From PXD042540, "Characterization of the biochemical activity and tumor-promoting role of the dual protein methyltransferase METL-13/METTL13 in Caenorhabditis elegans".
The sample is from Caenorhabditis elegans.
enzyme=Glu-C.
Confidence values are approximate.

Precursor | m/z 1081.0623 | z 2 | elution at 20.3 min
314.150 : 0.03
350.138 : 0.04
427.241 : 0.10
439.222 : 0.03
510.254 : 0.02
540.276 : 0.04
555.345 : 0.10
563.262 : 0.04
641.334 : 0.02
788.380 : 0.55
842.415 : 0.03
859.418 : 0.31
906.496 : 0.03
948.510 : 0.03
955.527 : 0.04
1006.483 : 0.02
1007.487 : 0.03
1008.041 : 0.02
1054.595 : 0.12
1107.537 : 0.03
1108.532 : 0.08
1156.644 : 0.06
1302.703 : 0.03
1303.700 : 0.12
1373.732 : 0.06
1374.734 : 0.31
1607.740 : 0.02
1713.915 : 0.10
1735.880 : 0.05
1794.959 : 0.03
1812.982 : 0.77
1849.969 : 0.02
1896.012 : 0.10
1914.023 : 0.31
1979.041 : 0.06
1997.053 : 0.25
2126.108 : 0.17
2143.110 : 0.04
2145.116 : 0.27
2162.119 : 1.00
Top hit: (+42.01)-TGIIKPGM(+15.99)VVTFAPQNVTTE (prob. 0.35)
Measured neutral mass: 2160.110 Da
What each peak is:
788.380  y7
859.418  y8
1997.053  b19-NH3
1054.595  b10
555.345  b5
1896.012  b18-NH3
1373.732  b13
955.527  b9
540.276  int PQNVT
563.262  y5
1302.703  b12
948.510  b18-NH3(2+)
1794.959  b17-NH3
1007.487  y9 isotope
1107.537  y10
906.496  b17(2+)
1006.483  y9